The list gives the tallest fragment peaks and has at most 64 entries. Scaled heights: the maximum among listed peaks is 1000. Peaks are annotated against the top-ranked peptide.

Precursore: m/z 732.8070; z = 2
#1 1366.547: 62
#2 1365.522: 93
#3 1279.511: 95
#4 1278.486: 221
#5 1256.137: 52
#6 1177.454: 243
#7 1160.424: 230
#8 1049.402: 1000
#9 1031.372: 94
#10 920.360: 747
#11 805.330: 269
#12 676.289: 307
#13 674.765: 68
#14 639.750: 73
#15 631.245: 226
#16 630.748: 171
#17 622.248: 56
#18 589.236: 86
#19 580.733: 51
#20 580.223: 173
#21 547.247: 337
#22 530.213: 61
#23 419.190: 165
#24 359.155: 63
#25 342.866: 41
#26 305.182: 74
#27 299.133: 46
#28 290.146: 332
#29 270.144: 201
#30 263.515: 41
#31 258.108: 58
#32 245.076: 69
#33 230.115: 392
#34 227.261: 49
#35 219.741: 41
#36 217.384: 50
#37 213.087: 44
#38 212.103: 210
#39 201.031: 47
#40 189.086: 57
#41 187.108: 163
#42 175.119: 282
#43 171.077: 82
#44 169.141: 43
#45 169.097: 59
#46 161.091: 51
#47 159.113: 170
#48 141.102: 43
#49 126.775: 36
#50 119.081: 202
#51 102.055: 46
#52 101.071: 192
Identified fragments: 175.119 (y1), 290.146 (y2), 419.190 (y3), 547.247 (y4), 676.289 (y5), 805.330 (y6), 920.360 (y7), 1049.402 (y8), 1177.454 (y9), 589.236 (y9++), 639.750 (y10++), 1365.522 (y11), 187.108 (b2), 530.213 (y4-NH3), 1160.424 (y9-NH3), 580.223 (y9-H2O++), 630.748 (y10-H2O++), 631.245 (y10-NH3++), 674.765 (y11-NH3++), 169.097 (b2-H2O), 270.144 (b3-H2O), 159.113 (a2), 161.091 (int. ST-CO), 171.077 (int. ST-H2O), 189.086 (int. ST), 212.103 (int. TQ-H2O), 230.115 (int. TQ), 245.076 (int. ED), 258.108 (int. QE), 359.155 (int. TQE), 101.071 (imm Q), 102.055 (imm E)
Best candidate: VSTQEDEEQEN(deam)R (99%)
Calculated mass: 1463.6012 Da; Error: -1.2 ppm; Intensity explained: 83%; Protein match: Myomesin-2 (MYOM2, P54296); Protein positions: 75-86; Taxon: Homo sapiens; Neutral mass: 1463.599 Da; Order taken from the database: none

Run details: Organism of origin: Homo sapiens. Sample conditions: material: formalin-fixed paraffin-embedded tumor tissue; clinical group: diffuse large B-cell lymphoma; mixed: patient tumor and super-SILAC cell line standard; extract: tryptic peptides, strong anion exchange fractionation. Cleavage enzyme: trypsin. Fragmentation: HCD.